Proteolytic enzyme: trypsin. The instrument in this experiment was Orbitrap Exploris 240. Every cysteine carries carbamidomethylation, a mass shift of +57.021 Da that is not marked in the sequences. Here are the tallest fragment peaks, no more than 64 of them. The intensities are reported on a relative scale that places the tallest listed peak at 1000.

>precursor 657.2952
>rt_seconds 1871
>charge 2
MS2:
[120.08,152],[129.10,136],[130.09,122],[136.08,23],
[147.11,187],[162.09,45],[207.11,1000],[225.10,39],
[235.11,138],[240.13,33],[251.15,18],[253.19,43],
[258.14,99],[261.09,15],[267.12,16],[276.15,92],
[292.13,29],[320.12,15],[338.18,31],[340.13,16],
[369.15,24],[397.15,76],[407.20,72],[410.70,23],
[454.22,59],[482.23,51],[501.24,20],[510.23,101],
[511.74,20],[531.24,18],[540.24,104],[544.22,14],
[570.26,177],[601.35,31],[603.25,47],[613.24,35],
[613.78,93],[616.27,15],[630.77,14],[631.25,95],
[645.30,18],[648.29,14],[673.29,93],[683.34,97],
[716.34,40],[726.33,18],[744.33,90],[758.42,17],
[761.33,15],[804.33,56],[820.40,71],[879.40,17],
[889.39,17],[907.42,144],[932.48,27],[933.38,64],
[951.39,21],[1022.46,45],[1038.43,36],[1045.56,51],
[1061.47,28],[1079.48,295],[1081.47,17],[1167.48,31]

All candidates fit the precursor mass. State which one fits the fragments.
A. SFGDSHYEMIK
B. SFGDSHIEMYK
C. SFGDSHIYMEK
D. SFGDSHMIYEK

The answer is SFGDSHIYMEK, option C.

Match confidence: 99%
Assignments:
207.11 → a2
1079.48 → y9
147.11 → y1
570.26 → y4
120.08 → immonium F
235.11 → b2
129.10 → y1-H2O
130.09 → y1-NH3
540.24 → y9^2
258.14 → y2-H2O
683.34 → y5
631.25 → b6
613.78 → y10^2
276.15 → y2
744.33 → b7
397.15 → int GDSH
820.40 → y6
454.22 → y7^2
603.25 → a6
1022.46 → y8
716.34 → a7
225.10 → int SH
1038.43 → b9
613.24 → b6-H2O
338.18 → int SHI
1167.48 → b10
292.13 → b3
1061.47 → y9-H2O
410.70 → y6^2
136.08 → immonium Y
501.24 → int SHIY
511.74 → y8^2
531.24 → y9-H2O^2
251.15 → int HI
889.39 → b8-H2O
340.13 → int DSH
261.09 → int ME
320.12 → int FGD
648.29 → parent-H2O^2